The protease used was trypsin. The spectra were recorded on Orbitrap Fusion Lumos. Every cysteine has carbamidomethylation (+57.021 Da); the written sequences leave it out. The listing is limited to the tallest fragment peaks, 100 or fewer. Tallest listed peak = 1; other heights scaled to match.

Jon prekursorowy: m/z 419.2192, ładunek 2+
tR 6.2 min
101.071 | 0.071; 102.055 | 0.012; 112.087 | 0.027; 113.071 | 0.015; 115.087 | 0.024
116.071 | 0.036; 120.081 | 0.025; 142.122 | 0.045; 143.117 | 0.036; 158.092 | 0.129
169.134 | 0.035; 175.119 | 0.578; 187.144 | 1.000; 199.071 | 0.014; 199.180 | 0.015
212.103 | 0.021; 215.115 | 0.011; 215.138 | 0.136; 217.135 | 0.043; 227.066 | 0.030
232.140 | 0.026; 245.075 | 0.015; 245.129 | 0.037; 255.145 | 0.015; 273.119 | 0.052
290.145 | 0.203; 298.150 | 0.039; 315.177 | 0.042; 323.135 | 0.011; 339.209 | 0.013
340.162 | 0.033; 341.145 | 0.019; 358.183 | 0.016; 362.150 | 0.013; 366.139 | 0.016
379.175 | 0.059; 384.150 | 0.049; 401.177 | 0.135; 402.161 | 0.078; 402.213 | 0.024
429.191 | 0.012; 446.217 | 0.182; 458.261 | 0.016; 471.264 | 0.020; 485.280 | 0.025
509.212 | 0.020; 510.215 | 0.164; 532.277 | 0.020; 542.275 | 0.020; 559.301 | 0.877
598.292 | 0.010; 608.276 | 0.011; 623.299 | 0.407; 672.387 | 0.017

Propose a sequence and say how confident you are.
  TILMM[Oxidation]GR - 98%

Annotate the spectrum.
imm. R-17 112.087, y1-17 158.092, y1 175.119, a2 187.144, y2-17 215.115, b2 215.138, int. LM-28 217.135, y2 232.140, int. LM 245.129, y3-64 315.177, y3-17 362.150, y3 379.175, y4-64 446.217, y4 510.215, y5-64 559.301, y5 623.299, y6-64 672.387

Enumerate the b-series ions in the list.
b2.

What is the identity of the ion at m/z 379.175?
The peak at m/z 379.175 comes from y3, that is, the last 3 residues (MGR), charge 1+.

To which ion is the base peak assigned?
m/z 187.144 corresponds to a2, i.e. the first 2 residues (TI), charge 1+, minus CO.

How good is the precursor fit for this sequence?
theoretical_mz=419.2197; error=-1.2 ppm.